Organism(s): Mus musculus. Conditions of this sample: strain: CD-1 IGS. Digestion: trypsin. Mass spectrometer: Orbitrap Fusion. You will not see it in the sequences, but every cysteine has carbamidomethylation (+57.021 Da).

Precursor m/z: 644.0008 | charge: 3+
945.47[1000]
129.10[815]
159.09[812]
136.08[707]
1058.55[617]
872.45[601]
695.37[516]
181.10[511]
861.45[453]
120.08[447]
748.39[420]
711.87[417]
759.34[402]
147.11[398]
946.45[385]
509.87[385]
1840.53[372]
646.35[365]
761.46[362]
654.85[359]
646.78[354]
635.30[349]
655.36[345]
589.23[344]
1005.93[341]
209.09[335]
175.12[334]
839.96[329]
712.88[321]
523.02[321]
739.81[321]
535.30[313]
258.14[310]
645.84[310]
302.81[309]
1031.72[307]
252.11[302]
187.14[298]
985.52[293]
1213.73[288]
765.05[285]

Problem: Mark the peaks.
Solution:
ion	m/z
y1+ +K	147.11
y5+	695.37
y7+ +SY	945.47
y8+ +L	1058.55
y10++ +HL	654.85
y11++ +N	711.87
y13++ +LW	861.45
b2+ +[-17.0265]-QP	209.09
b7+	872.45
b8+ +L	985.52
y1-H2O+	129.10
y2-NH3+	258.14
y10-H2O++	645.84
a2+	181.10
internal NH	252.11
Y immonium	136.08
W immonium	159.09
y10-H2O++ isotope	646.35

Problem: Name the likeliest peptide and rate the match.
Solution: [-17.0265]-QPLWNHLLSYYKEQK
Reliability: very strong, 99%

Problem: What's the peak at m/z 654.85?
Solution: The signal at m/z 654.85 corresponds to y10++, namely the last 10 residues (HLLSYYKEQK), charge 2+.